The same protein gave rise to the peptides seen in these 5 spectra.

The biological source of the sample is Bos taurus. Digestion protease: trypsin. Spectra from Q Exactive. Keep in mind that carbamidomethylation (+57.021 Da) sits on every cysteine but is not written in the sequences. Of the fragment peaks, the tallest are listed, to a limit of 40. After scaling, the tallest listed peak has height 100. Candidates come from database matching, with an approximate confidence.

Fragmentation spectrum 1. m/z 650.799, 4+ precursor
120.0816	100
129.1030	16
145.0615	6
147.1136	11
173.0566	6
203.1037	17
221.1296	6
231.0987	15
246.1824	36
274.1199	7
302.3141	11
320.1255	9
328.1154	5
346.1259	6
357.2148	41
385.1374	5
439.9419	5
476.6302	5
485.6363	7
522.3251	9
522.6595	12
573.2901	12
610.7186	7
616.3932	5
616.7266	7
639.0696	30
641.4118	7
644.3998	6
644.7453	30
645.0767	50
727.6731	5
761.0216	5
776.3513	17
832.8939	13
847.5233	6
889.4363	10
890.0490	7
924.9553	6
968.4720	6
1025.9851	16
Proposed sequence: DGFTEDSALIGHFCGYEKPDDVK
Reliability: 0.99
Close rivals: nothing close
Peak identities: 147.1136: y1, 246.1824: y2, 573.2901: y5, 776.3513: y13++, 832.8939: y14++, 889.4363: y15++, 924.9553: y16++, 968.4720: y17++, 1025.9851: y18++, 761.0216: y20+++, 173.0566: b2, 320.1255: b3, 129.1030: y1-H2O, 145.0615: a2, 203.1037: int(TE-CO), 231.0987: int(TE), 328.1154: int(PDD), 346.1259: int(TED), 120.0816: imm(F)

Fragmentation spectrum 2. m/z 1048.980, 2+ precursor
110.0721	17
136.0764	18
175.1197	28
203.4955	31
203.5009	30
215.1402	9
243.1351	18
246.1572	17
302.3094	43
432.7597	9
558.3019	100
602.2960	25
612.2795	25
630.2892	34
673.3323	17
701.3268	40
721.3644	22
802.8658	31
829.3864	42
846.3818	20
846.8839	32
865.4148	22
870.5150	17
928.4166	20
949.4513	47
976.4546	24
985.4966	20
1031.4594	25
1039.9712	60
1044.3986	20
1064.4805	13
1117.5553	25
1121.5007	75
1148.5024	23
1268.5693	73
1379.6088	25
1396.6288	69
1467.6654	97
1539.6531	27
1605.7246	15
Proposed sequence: ELYSHAQFGDNNYPSQAR
Reliability: 0.99
Close rivals: nothing close
Peak identities: 175.1197: y1, 246.1572: y2, 558.3019: y5, 721.3644: y6, 949.4513: y8, 1064.4805: y9, 1121.5007: y10, 1268.5693: y11, 1396.6288: y12, 1467.6654: y13, 802.8658: y14++, 846.3818: y15++, 243.1351: b2, 630.2892: b5, 701.3268: b6, 829.3864: b7, 976.4546: b8, 1148.5024: b10, 1539.6531: b13, 1379.6088: y12-NH3, 612.2795: b5-H2O, 215.1402: a2, 602.2960: a5, 673.3323: a6, 1039.9712: parent-H2O++, 110.0721: imm(H), 136.0764: imm(Y), 846.8839: y15++ 13C

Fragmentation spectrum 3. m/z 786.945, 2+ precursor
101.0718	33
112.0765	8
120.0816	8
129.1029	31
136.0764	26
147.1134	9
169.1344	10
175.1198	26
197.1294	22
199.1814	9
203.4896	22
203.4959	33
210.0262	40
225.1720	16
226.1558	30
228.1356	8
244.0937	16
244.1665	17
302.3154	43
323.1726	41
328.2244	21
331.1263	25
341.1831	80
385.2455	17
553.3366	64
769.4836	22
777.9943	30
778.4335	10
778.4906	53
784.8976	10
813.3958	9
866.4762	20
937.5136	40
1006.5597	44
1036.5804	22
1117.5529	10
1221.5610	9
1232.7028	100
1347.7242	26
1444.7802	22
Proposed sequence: KPDPVVASGSSLFLR
Reliability: 0.99
Close rivals: nothing close
Peak identities: 175.1198: y1, 866.4762: y8, 937.5136: y9, 1036.5804: y10, 1232.7028: y12, 1347.7242: y13, 1444.7802: y14, 226.1558: b2, 341.1831: b3, 323.1726: b3-H2O, 778.4335: parent-NH3++, 120.0816: imm(F)

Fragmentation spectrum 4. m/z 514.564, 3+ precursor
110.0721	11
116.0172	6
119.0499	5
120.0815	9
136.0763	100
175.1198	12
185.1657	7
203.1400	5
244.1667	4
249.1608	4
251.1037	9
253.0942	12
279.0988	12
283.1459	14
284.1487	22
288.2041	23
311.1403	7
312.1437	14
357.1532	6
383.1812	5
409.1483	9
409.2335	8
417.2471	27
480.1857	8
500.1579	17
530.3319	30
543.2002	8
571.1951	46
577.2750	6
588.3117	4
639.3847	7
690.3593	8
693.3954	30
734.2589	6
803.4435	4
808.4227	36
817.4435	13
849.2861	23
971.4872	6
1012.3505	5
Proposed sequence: HDSCAYDYLEIR
Reliability: 0.99
Close rivals: nothing close
Peak identities: 175.1198: y1, 288.2041: y2, 417.2471: y3, 530.3319: y4, 693.3954: y5, 808.4227: y6, 971.4872: y7, 253.0942: b2, 500.1579: b4, 571.1951: b5, 734.2589: b6, 849.2861: b7, 1012.3505: b8, 543.2002: a5, 251.1037: int(YD-CO), 279.0988: int(YD), 110.0721: imm(H), 136.0763: imm(Y)

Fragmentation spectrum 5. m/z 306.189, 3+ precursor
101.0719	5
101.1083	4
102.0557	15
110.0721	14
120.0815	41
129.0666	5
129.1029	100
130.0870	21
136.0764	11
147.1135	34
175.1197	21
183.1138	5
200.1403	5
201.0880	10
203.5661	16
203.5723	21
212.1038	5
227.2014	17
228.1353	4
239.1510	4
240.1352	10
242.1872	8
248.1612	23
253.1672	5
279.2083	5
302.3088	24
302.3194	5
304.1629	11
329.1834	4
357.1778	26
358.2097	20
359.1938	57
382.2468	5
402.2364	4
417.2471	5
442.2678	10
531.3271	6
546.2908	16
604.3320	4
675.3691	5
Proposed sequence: LKAEVQTK
Reliability: 0.99
Close rivals: nothing close
Peak identities: 147.1135: y1, 248.1612: y2, 604.3320: y5, 675.3691: y6, 402.2364: y7++, 242.1872: b2, 442.2678: b4, 129.1029: y1-H2O, 130.0870: y1-NH3, 358.2097: y3-H2O, 359.1938: y3-NH3, 329.1834: y6-H2O++, 357.1778: int(EVQ), 101.0719: imm(Q), 101.1083: imm(K), 102.0557: imm(E)

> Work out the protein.
Metalloendopeptidase (TLL2, F1MF35).

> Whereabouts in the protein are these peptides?
HDSCAYDYLEIR (519-530), DGFTEDSALIGHFCGYEKPDDVK (531-553), KPDPVVASGSSLFLR (860-874), LKAEVQTK (898-905), ELYSHAQFGDNNYPSQAR (906-923).

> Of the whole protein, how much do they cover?
Sequence coverage is 7% (76 of 1020 residues).